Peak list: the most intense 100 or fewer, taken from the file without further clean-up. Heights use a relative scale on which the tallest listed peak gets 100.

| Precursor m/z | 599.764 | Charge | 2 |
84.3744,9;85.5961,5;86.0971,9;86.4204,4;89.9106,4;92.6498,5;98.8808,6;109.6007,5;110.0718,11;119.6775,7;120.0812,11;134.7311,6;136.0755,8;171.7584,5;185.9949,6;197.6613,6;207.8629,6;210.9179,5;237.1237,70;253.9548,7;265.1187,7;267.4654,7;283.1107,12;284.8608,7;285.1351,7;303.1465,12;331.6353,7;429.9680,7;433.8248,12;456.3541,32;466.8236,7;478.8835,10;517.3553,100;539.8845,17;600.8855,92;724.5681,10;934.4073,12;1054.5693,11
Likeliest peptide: TYSYSFFHF (confidence 90%)
PTMs: none | Monoisotopic mass: 1197.5131 Da | Explained intensity: 25% | Bond coverage: 2 of 8 | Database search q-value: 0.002
Assignments: 237.1237 a2, 934.4073 y7, 303.1465 y2, 120.0812 immonium F, 110.0718 immonium H, 136.0755 immonium Y, 265.1187 b2, 285.1351 y2-18

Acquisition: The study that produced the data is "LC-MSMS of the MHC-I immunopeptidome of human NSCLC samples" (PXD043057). The origin of the sample is Homo sapiens. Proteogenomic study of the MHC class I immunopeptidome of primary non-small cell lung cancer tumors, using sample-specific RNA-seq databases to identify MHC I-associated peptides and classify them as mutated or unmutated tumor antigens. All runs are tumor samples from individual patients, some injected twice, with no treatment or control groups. Conditions of this sample: material: lung tumor tissue; clinical group: non-small cell lung carcinoma; extract: MHC class I immunoprecipitation (W6/32), eluted peptides. Protease digestion: not performed. Instrument | orbitrap.